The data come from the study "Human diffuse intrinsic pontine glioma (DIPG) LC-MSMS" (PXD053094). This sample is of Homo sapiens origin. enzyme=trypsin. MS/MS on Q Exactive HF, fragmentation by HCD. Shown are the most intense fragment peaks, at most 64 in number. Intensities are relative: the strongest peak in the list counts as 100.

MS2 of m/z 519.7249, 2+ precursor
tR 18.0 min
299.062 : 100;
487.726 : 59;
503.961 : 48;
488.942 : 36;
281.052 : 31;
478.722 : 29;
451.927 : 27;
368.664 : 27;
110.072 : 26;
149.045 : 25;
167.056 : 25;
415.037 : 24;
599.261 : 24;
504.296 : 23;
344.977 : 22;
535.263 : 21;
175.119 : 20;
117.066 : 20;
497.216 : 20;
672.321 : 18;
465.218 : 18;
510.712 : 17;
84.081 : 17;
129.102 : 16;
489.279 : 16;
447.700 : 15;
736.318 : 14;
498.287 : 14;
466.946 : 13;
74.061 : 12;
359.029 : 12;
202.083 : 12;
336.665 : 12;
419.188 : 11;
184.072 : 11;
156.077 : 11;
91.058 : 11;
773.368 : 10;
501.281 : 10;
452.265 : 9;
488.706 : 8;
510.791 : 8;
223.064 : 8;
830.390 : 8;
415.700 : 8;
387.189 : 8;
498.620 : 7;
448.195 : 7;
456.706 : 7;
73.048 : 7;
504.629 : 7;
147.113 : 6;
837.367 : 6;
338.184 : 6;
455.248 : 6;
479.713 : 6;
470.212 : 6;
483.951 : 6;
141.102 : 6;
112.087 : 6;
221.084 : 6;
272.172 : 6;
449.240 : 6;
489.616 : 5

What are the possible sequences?
(cam)-SGTHNM(ox)YR
Certainty: strong

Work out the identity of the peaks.
74.061 = T immonium, 110.072 = H immonium, 112.087 = R-NH3 immonium, 117.066 = a1, 175.119 = y1, 184.072 = b2-H2O, 202.083 = b2, 336.665 = y5-CH4SO 2+, 338.184 = y2, 368.664 = y5 2+, 387.189 = y6-CH4SO 2+, 415.700 = y7-CH4SO 2+, 419.188 = y6 2+, 447.700 = y7 2+, 487.726 = precursor-CH4SO 2+, 535.263 = y4-CH4SO, 599.261 = y4, 672.321 = y5-CH4SO, 736.318 = y5, 773.368 = y6-CH4SO, 830.390 = y7-CH4SO, 837.367 = y6

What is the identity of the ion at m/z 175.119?
m/z 175.119 represents y1, namely the last residue (R), charge 1+.